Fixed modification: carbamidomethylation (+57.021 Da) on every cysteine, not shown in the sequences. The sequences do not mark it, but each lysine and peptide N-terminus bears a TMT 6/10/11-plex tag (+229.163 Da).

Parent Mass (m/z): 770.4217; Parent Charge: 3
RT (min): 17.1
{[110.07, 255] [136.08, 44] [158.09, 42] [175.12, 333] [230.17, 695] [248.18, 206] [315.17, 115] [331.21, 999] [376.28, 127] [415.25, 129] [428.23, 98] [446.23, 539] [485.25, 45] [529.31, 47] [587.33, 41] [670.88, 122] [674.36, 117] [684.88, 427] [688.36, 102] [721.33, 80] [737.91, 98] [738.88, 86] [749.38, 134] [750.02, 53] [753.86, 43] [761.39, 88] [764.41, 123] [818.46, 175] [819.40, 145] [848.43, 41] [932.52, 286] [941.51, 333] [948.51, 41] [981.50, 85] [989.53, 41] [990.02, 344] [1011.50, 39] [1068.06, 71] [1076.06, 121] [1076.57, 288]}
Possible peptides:
  GQTASSSYKPAVLDN[Deamidated]GVR [secure, 99%]
Modifications: deamidation on N15; Calculated monoisotopic mass: 2308.2429 Da; Mass error: +0.2 ppm; Matched intensity: 70%; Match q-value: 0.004; Protein: Elongation factor P (efp, A0A222EWC6); Protein positions: 143-160; Taxon: Qipengyuania flava
Fragment ions:
136.08 → immonium Y
158.09 → y(1)-NH3
175.12 → y(1)
230.17 → intact tag
331.21 → y(3)
415.25 → b(2)
428.23 → y(4)-H2O
446.23 → y(4)
587.33 → b(4)
674.36 → b(5)
684.88 → b(9)^2
761.39 → b(6)
764.41 → precursor-H2O^3
818.46 → b(12)^2
848.43 → b(7)
932.52 → b(14)^2
941.51 → y(9)
981.50 → b(15)-NH3^2
990.02 → b(15)^2
1011.50 → b(8)
1068.06 → b(17)^2

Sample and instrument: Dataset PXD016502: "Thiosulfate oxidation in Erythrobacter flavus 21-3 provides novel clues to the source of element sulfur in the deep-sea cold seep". Sample: Qipengyuania flava. Sample conditions: strain: 21-3; genome: CP032228; material: cells; genotype: wild type; medium: 2216E marine broth in artificial seawater. Proteins were subjected to digestion with trypsin. Instrument: Q Exactive Plus, HCD.